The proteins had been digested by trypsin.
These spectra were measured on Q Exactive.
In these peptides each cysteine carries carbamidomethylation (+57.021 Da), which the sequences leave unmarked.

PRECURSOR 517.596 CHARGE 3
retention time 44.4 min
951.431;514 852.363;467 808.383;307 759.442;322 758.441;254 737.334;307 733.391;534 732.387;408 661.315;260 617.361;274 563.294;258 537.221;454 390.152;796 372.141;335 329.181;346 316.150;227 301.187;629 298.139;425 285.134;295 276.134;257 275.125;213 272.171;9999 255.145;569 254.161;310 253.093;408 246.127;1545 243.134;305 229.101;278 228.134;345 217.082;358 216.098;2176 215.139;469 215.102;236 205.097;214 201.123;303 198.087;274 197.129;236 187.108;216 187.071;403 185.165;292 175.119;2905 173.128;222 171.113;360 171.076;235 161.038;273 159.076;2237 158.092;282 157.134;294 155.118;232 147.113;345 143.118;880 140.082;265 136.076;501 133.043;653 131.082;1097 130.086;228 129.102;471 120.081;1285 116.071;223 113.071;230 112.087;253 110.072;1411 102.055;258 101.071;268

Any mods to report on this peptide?
No.

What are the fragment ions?
110.072	Imm-H
112.087	Imm-R-NH3
120.081	Imm-F
131.082	a(2)
143.118	int(GL-CO)
158.092	y(1)-NH3
159.076	b(2)
171.113	int(GL)
173.128	int(TV-CO)
175.119	y(1)
187.108	int(VD-CO)
198.087	b(3)-H2O
201.123	int(TV)
215.102	int(VD)
216.098	b(3)
217.082	int(DT)
228.134	int(GGL)
253.093	int(HD)
254.161	y(2)-H2O
255.145	y(2)-NH3
272.171	y(2)
275.125	int(HH)
285.134	int(FH)
298.139	int(VDT-H2O)
301.187	a(4)
316.150	int(VDT)
329.181	b(4)
390.152	int(HHD)
537.221	int(FHHD)
661.315	y(5)
808.383	y(6)

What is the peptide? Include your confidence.
TGGLVDTVFHHDPR
Probability correct: 99%

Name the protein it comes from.
Glycogen synthase (glgA, Q935Y7), residues 379 to 392 (other genes whose proteins hold it: 1).